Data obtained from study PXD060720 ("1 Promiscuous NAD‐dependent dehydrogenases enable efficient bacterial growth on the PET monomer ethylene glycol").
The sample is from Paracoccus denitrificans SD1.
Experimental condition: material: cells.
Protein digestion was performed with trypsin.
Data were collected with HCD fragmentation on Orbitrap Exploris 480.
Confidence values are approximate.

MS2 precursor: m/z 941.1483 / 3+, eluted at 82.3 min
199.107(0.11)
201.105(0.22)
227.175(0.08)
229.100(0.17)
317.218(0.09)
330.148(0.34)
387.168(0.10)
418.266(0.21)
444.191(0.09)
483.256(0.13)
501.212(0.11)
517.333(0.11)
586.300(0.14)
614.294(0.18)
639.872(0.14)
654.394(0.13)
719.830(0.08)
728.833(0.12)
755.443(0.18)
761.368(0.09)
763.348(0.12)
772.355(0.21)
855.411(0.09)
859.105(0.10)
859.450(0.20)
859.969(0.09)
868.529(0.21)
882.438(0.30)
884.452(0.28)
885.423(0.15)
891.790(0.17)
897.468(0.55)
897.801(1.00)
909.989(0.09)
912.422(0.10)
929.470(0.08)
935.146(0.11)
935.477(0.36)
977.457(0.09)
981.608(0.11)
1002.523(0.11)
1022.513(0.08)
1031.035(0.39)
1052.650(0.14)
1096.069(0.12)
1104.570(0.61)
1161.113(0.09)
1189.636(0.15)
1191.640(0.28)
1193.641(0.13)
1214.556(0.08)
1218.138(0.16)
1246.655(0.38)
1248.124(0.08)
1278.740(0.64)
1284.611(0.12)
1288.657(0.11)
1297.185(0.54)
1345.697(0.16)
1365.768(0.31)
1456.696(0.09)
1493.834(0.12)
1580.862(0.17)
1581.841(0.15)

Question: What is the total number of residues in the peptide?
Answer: Length: 28 residues.

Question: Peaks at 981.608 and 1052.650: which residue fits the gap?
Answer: The match is alanine (A): gap 71.042, residue mass 71.037.

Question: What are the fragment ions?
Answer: 317.218 (y3 +GLK); 418.266 (y4 +T); 517.333 (y5 +V); 654.394 (y6 +H); 755.443 (y7 +T); 868.529 (y8 +L); 981.608 (y9 +L); 1052.650 (y10 +A); 1278.740 (y12 +PE); 639.872 (y12^2); 1365.768 (y13 +S); 1493.834 (y14 +Q); 1580.862 (y15 +S); 909.989 (y17^2 +TH); 1002.523 (y19^2 +GQ); 1031.035 (y20^2 +G); 1104.570 (y21^2 +F); 1161.113 (y22^2 +I); 1189.636 (y23^2 +G); 1218.138 (y24^2 +G); 1246.655 (y25^2 +G); 1297.185 (y26^2 +T); 1345.697 (y27^2 +P); 897.468 (y27^3); 229.100 (b2 +MP); 330.148 (b3 +T); 387.168 (b4 +G); 444.191 (b5 +G); 501.212 (b6 +G); 614.294 (b7 +I); 761.368 (b8 +F); 728.833 (b15^2); 772.355 (b16^2 +S); 977.457 (b20^2); 1022.513 (y20-NH3^2); 1096.069 (y21-NH3^2); 1288.657 (y26-NH3^2); 719.830 (b15-H2O^2); 763.348 (b16-H2O^2); 201.105 (a2); 586.300 (a7); 935.146 (p-H2O^3); 935.477 (p-NH3^3); 199.107 (internal PT); 227.175 (internal LL); 483.256 (internal PTGGGI); 897.801 (y27^3+i)

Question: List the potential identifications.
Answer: MPTGGGIFGGQTHSQSPEALLTHVTGLK (0.99)